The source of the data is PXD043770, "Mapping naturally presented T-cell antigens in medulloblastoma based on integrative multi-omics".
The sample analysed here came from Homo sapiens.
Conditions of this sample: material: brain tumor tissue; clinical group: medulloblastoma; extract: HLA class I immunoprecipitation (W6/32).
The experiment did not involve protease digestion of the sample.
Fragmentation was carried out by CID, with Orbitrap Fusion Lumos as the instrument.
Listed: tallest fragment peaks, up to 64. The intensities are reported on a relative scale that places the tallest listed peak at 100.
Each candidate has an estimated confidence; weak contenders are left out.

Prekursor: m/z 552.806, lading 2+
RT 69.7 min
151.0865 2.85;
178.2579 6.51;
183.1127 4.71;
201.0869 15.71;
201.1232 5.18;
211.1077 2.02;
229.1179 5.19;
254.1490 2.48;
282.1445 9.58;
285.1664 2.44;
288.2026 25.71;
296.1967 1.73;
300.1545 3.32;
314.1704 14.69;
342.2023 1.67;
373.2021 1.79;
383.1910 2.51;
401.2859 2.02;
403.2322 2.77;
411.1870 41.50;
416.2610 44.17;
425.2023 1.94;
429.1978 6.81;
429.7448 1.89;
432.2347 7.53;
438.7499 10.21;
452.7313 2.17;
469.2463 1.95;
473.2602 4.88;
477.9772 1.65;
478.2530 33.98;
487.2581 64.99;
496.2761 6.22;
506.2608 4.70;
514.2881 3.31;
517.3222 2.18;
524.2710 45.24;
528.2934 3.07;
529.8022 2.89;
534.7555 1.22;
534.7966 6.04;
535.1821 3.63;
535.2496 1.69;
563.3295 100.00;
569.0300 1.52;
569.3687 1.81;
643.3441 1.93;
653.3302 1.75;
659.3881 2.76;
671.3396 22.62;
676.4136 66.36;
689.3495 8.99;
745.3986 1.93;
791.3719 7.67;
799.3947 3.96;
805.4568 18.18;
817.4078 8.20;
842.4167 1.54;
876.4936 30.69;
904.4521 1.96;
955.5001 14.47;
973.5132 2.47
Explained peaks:
201.0869  internal-AE
201.1232  a2
211.1077  b2-H2O
229.1179  b2
282.1445  b3-H2O
285.1664  internal-QR
288.2026  y2
300.1545  b3
314.1704  internal-AEL
403.2322  y6²⁺
411.1870  b4-H2O
416.2610  y3
429.1978  b4
429.7448  y7-H2O²⁺
432.2347  internal-FQR
438.7499  y7²⁺
478.2530  b8-H2O²⁺
487.2581  b8²⁺
524.2710  b5-H2O
563.3295  y4
659.3881  y5-NH3
671.3396  b6-H2O
676.4136  y5
689.3495  b6
799.3947  b7-H2O
805.4568  y6
817.4078  b7
876.4936  y7
955.5001  b8-H2O
973.5132  b8
Shortlist:
* EVAELFQRL, probability 0.99
Chemical formula: C50H81N13O15; Matched intensity: 87%; Backbone bonds with an ion: 7 of 8; Source protein: GRIP1-associated protein 1 (GRIPAP1, Q4V328); Residues: 707-715; Neutral mass: 1103.597 Da